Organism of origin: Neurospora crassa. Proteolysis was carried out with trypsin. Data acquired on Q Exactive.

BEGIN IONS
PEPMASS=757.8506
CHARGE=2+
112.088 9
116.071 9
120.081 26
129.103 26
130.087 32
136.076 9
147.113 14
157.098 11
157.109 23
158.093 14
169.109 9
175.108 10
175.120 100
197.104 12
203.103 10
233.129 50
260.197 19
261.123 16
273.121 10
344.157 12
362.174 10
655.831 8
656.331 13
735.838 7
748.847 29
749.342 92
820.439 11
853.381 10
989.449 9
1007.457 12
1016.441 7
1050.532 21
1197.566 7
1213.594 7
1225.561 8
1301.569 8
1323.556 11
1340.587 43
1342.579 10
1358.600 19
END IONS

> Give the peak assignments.
m/z 175.120: y_1+
m/z 853.381: y_9+
m/z 1016.441: y_10+
m/z 1301.569: y_13+
m/z 1358.600: y_14+
m/z 1007.457: b_11+
m/z 1225.561: b_13+
m/z 1340.587: b_14+
m/z 157.109: y_1-H2O+
m/z 158.093: y_1-NH3+
m/z 273.121: y_2-NH3+
m/z 344.157: y_3-NH3+
m/z 197.104: b_2-NH3+
m/z 989.449: b_11-H2O+
m/z 1323.556: b_14-NH3+
m/z 1197.566: a_13+
m/z 748.847: parent-H2O++
m/z 749.342: parent-NH3++
m/z 112.088: imm. R-NH3
m/z 120.081: imm. F
m/z 136.076: imm. Y

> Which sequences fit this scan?
RGPSTYGGGSSFADR, probability 0.99